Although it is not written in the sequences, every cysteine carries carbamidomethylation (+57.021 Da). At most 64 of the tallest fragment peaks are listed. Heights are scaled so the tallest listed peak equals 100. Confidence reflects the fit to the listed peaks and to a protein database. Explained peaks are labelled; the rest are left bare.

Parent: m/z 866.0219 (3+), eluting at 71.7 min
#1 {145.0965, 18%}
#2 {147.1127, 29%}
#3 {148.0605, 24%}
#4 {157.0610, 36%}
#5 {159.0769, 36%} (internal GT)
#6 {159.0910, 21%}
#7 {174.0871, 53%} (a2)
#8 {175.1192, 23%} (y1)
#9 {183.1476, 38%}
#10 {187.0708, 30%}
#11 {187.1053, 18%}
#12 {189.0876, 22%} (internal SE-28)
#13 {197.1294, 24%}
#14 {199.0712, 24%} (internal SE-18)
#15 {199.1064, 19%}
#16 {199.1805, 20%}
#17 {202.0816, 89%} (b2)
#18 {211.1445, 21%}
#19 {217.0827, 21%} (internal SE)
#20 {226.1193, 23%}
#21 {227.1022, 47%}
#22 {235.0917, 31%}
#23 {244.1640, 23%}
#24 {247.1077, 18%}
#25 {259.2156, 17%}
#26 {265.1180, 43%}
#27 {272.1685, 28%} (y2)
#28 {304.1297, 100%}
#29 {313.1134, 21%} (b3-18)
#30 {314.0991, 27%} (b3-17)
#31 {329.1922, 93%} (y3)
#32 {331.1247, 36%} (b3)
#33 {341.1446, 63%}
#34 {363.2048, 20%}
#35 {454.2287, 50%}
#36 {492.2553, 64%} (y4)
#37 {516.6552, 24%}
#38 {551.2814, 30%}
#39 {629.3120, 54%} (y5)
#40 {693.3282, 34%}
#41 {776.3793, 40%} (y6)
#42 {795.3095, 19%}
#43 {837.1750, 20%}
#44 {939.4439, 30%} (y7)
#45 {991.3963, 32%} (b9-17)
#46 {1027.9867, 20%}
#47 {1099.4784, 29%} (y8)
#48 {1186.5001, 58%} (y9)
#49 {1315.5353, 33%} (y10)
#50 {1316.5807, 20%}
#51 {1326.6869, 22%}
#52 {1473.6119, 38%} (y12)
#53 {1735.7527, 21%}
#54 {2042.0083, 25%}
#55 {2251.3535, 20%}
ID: NSEDGLNMFDGTESCYFHYGPR
Confidence: near certain
Elemental formula: C111H154N30O39S2; Mass error: +0.3 ppm; Bond coverage: 13 of 21; Order not shown by the fragments: N1-S2, D4-D10, G11-T12

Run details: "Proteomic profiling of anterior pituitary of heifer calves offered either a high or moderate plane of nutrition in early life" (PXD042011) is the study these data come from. The sample analysed here came from Bos taurus. Sample conditions: material: anterior pituitary; time: 21 weeks of age. Peptides were generated by digestion with trypsin. Acquisition: HCD on Q Exactive HF.